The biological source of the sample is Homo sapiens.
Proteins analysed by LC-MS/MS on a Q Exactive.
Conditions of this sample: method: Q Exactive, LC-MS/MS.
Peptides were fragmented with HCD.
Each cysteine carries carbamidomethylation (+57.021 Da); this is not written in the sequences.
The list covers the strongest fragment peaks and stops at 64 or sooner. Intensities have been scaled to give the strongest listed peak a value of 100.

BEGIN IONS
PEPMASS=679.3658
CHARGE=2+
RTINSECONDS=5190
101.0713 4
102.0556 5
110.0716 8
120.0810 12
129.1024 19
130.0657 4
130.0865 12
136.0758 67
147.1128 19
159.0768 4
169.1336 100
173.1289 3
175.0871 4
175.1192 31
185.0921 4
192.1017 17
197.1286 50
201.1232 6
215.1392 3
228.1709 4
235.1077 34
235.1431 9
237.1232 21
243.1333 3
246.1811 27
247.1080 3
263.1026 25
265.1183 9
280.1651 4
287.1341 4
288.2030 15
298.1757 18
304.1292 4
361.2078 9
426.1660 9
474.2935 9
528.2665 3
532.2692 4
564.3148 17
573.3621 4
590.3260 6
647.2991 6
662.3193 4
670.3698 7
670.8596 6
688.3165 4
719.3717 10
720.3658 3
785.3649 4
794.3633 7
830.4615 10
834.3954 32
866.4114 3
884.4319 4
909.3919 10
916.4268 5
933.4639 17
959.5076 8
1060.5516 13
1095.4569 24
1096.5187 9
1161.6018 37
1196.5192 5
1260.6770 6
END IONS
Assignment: PVTTEEQVLDVK
Certainty: 99%
Mods: none
Formula: C59H100N14O22
Calculated mass: 1356.7137 Da
Precursor error: +2.5 ppm
Share of listed intensity explained: 44%
Bond coverage: 10 of 11
From protein: Mitofusin-2 (MFN2, O95140)
Protein positions: 68-79
Measured neutral mass: 1356.717 Da
What each peak is: immonium Q (101.0713) | immonium E (102.0556) | y1-H2O+ (129.1024) | y1-NH3+ (130.0865) | y1+ (147.1128) | a2+ (169.1336) | int. VT-CO (173.1289) | b2+ (197.1286) | int. VT (201.1232) | y2-H2O+ (228.1709) | y2+ (246.1811) | b3-H2O+ (280.1651) | b3+ (298.1757) | y3+ (361.2078) | y4+ (474.2935) | b5+ (528.2665) | y5+ (573.3621) | b7+ (785.3649) | y7+ (830.4615) | b8+ (884.4319) | y8+ (959.5076) | y9+ (1060.5516) | y10+ (1161.6018) | y11+ (1260.6770)